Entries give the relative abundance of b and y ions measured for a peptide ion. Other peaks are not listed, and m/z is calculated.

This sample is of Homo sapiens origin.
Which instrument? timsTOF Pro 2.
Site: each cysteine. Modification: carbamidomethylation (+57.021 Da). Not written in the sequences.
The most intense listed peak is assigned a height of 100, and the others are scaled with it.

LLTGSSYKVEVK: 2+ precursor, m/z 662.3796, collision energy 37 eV
1097.584:100.0 = y10
996.536:49.2 = y9
246.181:48.5 = y2
765.451:44.8 = y6
227.175:44.0 = b2
602.387:42.5 = y5
472.277:41.8 = b5
1078.578:41.8 = b10
852.483:37.3 = y7
474.292:32.8 = y4
949.535:18.7 = b9
559.309:17.9 = b6
1210.668:15.7 = y11
939.515:9.0 = y8

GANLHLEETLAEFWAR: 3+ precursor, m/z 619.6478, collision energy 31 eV
1078.553:100.0 = b10
432.235:87.5 = y3
493.252:76.6 = b5
708.346:76.6 = y5
483.238:75.0 = b9^2
1122.558:68.8 = y9
864.421:64.1 = b8
639.820:57.8 = b12^2
779.383:46.9 = y6
579.304:45.3 = y4
1364.684:37.5 = y11
965.469:32.8 = b9
735.378:31.2 = b7
1149.590:15.6 = b11

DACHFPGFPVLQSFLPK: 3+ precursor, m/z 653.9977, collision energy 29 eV
719.409:100.0 = y6
514.811:97.3 = y9^2
785.304:92.0 = b7
832.493:89.4 = y7
244.166:81.3 = y2
515.216:74.7 = b9^2
416.750:70.7 = y7^2
466.690:58.6 = b8^2
631.229:58.6 = b5
393.155:54.7 = b7^2
621.292:48.0 = b11^2
591.350:45.3 = y5
932.372:40.0 = b8
564.750:38.7 = b10^2
357.250:34.7 = y3
728.282:32.0 = b6
1028.614:28.0 = y9
484.161:18.7 = b4
931.561:13.3 = y8
1241.577:13.3 = b11

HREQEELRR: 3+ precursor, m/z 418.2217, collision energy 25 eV
287.177:100.0 = y4^2
551.268:81.6 = b4
539.773:77.1 = b8^2
809.354:76.1 = b6
222.656:68.8 = y3^2
276.138:67.0 = b4^2
294.167:55.0 = b2
480.249:51.4 = y7^2
830.448:42.2 = y6
405.180:38.5 = b6^2
558.299:29.3 = y8^2
680.311:28.4 = b5
415.728:25.7 = y6^2
423.210:25.7 = b3
444.304:24.8 = y3
573.347:22.9 = y4
922.438:22.0 = b7
340.659:21.1 = b5^2
702.389:19.3 = y5

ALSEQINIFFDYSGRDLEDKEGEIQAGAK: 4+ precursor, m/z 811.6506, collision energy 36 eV
1301.625:100.0 = y23^2
451.733:92.7 = y9^2
901.948:83.3 = y17^2
573.293:71.9 = y11^2
985.486:66.7 = b17^2
983.479:63.5 = y18^2
1188.061:63.5 = y21^2
346.208:61.5 = y4
401.203:55.2 = b4
474.267:55.2 = y5
515.780:54.2 = y10^2
1040.993:49.0 = y19^2
902.458:45.8 = y9
272.160:43.8 = b3
275.171:33.3 = y3
773.415:32.3 = y8
869.473:26.0 = b8
1358.167:26.0 = y24^2
587.351:25.0 = y6
1114.527:25.0 = y20^2
1171.569:25.0 = b20^2
1030.553:22.9 = y10
529.262:13.5 = b5
642.346:12.5 = b6
756.389:11.5 = b7
1244.603:11.5 = y22^2